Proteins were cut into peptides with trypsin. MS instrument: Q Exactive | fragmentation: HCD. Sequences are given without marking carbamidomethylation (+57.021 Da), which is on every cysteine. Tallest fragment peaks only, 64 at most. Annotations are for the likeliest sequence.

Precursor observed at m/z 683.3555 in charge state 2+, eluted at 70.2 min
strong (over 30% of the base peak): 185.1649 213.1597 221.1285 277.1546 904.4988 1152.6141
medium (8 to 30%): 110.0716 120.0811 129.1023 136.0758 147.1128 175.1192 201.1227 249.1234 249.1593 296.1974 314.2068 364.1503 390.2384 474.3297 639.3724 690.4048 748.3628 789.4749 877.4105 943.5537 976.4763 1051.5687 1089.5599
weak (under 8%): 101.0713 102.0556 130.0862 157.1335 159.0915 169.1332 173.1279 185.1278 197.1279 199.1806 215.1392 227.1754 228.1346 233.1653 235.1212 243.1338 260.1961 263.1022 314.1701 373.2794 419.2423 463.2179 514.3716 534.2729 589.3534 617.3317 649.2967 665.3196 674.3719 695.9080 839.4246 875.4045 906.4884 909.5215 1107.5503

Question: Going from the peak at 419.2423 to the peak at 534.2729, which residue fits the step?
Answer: Observed 115.0306, residue mass 115.0269, matched to aspartate (D).

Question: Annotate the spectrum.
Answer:
- imm E, 102.06
- imm Y, 136.08
- y1, 175.12
- a2, 249.16
- b2, 277.15
- b3, 390.24
- y3, 419.24
- y4, 534.27
- y5, 649.30
- y6, 748.36
- y7, 877.41
- y8, 976.48
- y9, 1089.56

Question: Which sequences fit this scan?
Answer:
* YLLVEVDDMLR (99%)

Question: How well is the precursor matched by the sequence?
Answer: The computed m/z is 683.3578; the error is therefore -3.3 ppm.

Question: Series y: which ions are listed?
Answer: y1, y3, y4, y5, y6, y7, y8 and y9.